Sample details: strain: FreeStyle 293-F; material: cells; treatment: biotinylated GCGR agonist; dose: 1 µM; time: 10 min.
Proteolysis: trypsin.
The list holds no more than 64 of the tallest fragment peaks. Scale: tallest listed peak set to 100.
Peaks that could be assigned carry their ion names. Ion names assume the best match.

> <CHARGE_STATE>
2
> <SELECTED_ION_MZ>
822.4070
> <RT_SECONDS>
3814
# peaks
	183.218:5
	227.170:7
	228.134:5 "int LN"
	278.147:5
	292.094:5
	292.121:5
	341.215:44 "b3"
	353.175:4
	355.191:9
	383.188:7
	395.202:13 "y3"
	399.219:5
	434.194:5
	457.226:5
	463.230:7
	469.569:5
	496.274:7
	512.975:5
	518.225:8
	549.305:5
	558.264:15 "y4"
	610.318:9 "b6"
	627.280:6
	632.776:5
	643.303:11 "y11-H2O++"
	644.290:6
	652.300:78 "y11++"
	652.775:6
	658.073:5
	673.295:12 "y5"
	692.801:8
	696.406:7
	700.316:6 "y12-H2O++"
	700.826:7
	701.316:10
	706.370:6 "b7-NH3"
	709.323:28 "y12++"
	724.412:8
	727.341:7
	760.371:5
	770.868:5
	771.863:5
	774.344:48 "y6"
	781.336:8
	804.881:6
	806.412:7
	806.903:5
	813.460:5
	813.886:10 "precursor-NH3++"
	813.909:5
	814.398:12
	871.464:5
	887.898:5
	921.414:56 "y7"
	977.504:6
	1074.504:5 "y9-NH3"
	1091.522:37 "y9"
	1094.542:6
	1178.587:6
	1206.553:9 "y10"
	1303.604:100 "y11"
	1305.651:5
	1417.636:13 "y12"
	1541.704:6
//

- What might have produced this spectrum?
  LLNPDGLFTDYYGR
Confidence in the match: 99%

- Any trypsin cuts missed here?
  No.

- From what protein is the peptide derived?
  Protein SCO2 homolog, mitochondrial (SCO2, O43819), residues 230 to 243.